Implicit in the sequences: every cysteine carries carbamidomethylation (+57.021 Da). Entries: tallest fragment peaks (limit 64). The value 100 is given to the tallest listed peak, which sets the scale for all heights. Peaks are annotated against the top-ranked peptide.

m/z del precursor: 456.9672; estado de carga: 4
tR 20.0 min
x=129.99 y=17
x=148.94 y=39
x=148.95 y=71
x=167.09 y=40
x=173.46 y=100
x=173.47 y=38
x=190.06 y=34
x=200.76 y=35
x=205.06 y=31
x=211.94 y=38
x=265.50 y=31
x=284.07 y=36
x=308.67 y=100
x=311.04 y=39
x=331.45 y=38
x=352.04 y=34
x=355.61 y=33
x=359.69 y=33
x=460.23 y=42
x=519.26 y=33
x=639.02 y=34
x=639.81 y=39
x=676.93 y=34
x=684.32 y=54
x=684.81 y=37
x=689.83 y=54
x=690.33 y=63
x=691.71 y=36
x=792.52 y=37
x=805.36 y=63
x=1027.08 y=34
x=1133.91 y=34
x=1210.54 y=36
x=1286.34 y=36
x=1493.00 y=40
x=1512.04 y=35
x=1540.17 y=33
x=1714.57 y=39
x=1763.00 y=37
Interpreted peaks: 460.23 -> z4 | 308.67 -> z5++ +R | 689.83 -> z13++ | 1210.54 -> c12 | 690.33 -> z13++ isotope
Rank 1: AETETSPGHAPDRQNSK
Assignment confidence: weak, 60%
Runners-up: none of these [weak, 40%]

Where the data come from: Taxon: Mus musculus. Recorded for this sample: run type: fraction series; strain: C57BL/6; material: hippocampus; extract: synaptosome fraction; treatment: DSSO cross-linking; fraction: SCX fraction 17. Digest: trypsin. Instrument: LTQ Orbitrap Elite, ETD.